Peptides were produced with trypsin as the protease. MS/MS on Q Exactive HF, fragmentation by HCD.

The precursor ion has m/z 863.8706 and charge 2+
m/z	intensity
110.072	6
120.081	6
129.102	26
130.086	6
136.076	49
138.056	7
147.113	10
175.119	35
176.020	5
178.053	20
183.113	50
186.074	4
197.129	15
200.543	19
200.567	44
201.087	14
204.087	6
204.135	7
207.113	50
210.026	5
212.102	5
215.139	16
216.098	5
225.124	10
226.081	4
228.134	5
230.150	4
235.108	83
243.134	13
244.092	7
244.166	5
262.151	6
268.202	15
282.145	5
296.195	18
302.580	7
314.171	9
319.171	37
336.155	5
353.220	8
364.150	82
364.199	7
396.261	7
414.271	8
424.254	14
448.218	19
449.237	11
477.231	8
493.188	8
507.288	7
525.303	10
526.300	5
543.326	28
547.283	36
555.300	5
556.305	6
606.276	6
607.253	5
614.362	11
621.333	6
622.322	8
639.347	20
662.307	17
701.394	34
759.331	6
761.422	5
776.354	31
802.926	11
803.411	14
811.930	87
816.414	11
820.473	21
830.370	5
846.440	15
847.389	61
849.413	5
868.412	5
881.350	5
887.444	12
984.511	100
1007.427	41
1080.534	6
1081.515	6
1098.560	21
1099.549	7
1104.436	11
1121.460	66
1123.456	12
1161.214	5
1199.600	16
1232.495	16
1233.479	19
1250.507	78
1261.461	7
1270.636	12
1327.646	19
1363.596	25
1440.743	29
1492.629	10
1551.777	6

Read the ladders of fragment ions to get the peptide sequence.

Taking the precursor at m/z 863.8706 with its charge of 2+, we get a neutral mass of 1725.727 Da.

y series from the C-terminal end, starting value H2O + H+ (19.018):
y1 175.119: +156.101 = R
y2 262.151: +87.032 = S
y3 319.171: +57.020 = G
y4 448.218: +129.047 = E
y5 547.283: +99.065 = V
y6 662.307: +115.024 = D
y7 776.354: +114.047 = N
y8 847.389: +71.035 = A
y9 1007.427: +160.038 = C(+57.02)
y10 1121.460: +114.033 = N
y11 1250.507: +129.047 = E
y12 1363.596: +113.089 = L/I
y13 1492.629: +129.033 = E
Remaining mass between the last y ion and MH+: 234.10 = a gap consistent with A + Y, or F + S, or H + P

b series read N-terminus first; origin at a proton (1.007):
b2 235.108: +234.101 = a gap consistent with A + Y, or F + S, or H + P
b3 364.150: +129.042 = E
b4 477.231: +113.081 = L/I
b5 606.276: +129.045 = E

Reading, N- to C-terminus: [gap 234.101]ELENC[Carbamidomethyl]ANDVEGSR (unresolved stretches are given as masses). L = Leu or Ile.

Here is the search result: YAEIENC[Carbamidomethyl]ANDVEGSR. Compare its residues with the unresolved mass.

234.101: YA, 234.100 by calculation
Whole peptide: calculated 1725.726 Da, measured 1725.727.

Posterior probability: 0.99
Ion assignments: immonium Y (136.076), y1 (175.119), int. AE (201.087), a2 (207.113), int. EI-28 (215.139), int. EN-28 (216.098), int. EI-18 (225.124), int. EN-18 (226.081), b2 (235.108), int. EI (243.134), int. EN (244.092), y2 (262.151), int. AEI (314.171), y3 (319.171), a3 (336.155), b3 (364.150), y4 (448.218), a4 (449.237), b4 (477.231), y5 (547.283), b5 (606.276), y6 (662.307), y7-17 (759.331), y7 (776.354), y8-17 (830.370), y8 (847.389), y9 (1007.427), y10-17 (1104.436), y10 (1121.460), y11-18 (1232.495), y11-17 (1233.479), y11 (1250.507), y12 (1363.596), y13 (1492.629)